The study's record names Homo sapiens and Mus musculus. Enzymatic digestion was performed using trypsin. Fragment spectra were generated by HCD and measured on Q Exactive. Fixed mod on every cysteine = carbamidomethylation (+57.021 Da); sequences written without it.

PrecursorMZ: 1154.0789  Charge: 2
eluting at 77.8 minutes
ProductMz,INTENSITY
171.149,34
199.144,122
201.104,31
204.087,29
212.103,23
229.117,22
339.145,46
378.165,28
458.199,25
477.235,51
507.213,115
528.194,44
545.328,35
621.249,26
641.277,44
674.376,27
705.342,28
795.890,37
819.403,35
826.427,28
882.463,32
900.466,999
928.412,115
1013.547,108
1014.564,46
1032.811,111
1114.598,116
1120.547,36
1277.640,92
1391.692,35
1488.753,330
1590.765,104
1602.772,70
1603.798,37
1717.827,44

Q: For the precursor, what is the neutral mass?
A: The calculation (m/z − 1.00728) × 2 returns 2306.143 Da.

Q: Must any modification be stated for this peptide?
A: No, there is none to report.

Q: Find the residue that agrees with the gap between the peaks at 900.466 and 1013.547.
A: Taking the difference yields 113.081, in agreement with leucine or isoleucine (L/I), residue mass 113.084.

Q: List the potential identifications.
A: VVYDLDNPNYTIPEEGDILK
Confidence in the match: secure
Other candidates: -

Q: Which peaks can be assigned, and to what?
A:
900.466: y8
1488.753: y13
199.144: b2
1114.598: y10
1013.547: y9
1277.640: y11
1602.772: y14
477.235: b4
1717.827: y15
641.277: internal PEEGDI
528.194: internal PEEGD
545.328: y5
1391.692: y12
171.149: a2
882.463: y8-H2O
378.165: internal VYD
705.342: b6
674.376: y6
212.103: internal NP
229.117: internal DL

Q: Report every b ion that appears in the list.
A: b2, b4 and b6.

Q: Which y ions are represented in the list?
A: y5, y6, y8, y9, y10, y11, y12, y13, y14 and y15.

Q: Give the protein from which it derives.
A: Cytosolic carboxypeptidase 1 (AGTPBP1, Q9UPW5, Homo sapiens), residues 692 to 711.